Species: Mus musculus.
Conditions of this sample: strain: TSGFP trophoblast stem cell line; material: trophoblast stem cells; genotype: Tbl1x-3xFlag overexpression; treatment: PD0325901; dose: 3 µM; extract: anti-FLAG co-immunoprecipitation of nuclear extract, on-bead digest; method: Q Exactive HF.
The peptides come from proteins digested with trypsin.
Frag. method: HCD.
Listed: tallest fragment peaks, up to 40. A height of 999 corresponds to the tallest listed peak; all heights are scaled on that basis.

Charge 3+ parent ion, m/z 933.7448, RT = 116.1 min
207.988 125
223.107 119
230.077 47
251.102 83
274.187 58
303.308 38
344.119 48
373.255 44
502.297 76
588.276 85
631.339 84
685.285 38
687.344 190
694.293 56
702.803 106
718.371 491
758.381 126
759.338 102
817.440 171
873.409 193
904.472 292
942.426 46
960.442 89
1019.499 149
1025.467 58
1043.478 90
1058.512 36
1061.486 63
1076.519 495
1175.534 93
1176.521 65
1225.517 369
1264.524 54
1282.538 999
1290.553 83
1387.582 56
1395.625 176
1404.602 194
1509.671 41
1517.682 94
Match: SYVTHVADSTN(deam)NNLGC(mmts)GDSVSEEVVR - low, 60%; alternatively SYVTHVADSTNN(deam)NLGC(mmts)GDSVSEEVVR - low, 40%
The doubt is over which residue is modified.
Source protein: Probable helicase senataxin (Setx, A2AKX3)
Position in protein: 1097-1122
Species: Mus musculus
Identified fragments, taking the likeliest candidate:
207.988 125 unknown
223.107 119 a2+
230.077 47 int N(deam)N
251.102 83 b2+
274.187 58 y2+
303.308 38 unknown
344.119 48 int N(deam)NN
373.255 44 y3+
502.297 76 y4+
588.276 85 b5+
631.339 84 y5+
685.285 38 unknown
687.344 190 b6+
694.293 56 b13-NH3++
702.803 106 b13++
718.371 491 y6+
758.381 126 b7+
759.338 102 b14++
817.440 171 y7+
873.409 193 b8+
904.472 292 y8+
942.426 46 b9-H2O+
960.442 89 b9+
1019.499 149 y9+
1025.467 58 unknown
1043.478 90 b10-H2O+
1058.512 36 y10-H2O+
1061.486 63 b10+
1076.519 495 y10+
1175.534 93 unknown
1176.521 65 b11+
1225.517 369 y11+
1264.524 54 y12-H2O+
1282.538 999 y12+
1290.553 83 b12+
1387.582 56 b13-NH3+
1395.625 176 y13+
1404.602 194 b13+
1509.671 41 y14+
1517.682 94 b14+